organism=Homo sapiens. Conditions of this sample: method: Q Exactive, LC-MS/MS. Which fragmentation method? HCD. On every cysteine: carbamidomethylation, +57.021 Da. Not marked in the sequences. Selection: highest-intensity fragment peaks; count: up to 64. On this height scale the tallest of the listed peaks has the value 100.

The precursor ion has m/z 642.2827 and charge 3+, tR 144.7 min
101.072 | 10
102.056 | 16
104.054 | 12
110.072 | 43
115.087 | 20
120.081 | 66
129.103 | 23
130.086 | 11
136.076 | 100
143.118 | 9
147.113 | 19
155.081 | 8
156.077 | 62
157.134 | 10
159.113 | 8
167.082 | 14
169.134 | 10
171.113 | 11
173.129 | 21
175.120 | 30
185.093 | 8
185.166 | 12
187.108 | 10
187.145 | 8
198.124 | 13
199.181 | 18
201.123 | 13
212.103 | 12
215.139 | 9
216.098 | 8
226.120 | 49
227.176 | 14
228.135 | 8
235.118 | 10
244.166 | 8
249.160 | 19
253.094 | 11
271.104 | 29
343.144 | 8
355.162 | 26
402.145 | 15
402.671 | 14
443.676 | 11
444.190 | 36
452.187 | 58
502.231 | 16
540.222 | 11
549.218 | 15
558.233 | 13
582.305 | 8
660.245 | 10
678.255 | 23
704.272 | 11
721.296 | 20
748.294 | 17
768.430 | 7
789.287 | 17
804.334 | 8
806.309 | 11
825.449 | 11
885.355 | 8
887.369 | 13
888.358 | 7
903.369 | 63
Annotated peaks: 101.07 (immonium Q), 102.06 (immonium E), 104.05 (immonium M), 110.07 (immonium H), 120.08 (immonium F), 136.08 (immonium Y), 156.08 (y1), 173.13 (int(TV-28)), 198.12 (int(PQ-28)), 201.12 (int(TV)), 212.10 (b2), 216.10 (int(TN)), 226.12 (int(PQ)), 253.09 (y2-18), 271.10 (y2), 343.14 (b3), 355.16 (int(PQE)), 402.15 (y3), 443.68 (y7-17^2), 444.19 (b4), 452.19 (y7^2), 502.23 (int(PQEF)), 540.22 (b5-18), 549.22 (y4), 558.23 (b5), 660.25 (y5-18), 678.26 (y5), 704.27 (b6-17), 721.30 (b6), 748.29 (int(PQEFMD)), 789.29 (y6-17), 804.33 (b7-18), 806.31 (y6), 885.36 (y7-18), 903.37 (y7)
Proposed peptides: {"NPMTNYTTVPQEFMDH": "99%"}
Chemical formula: C83H121N21O28S2
Theoretical neutral mass: 1923.8131 Da
Precursor error: +6.8 ppm
Backbone bonds with an ion: 12 of 15
Protein match: Sulfotransferase 1A1 (SULT1A1, P50225)
Protein positions: 235-250
Organism: Homo sapiens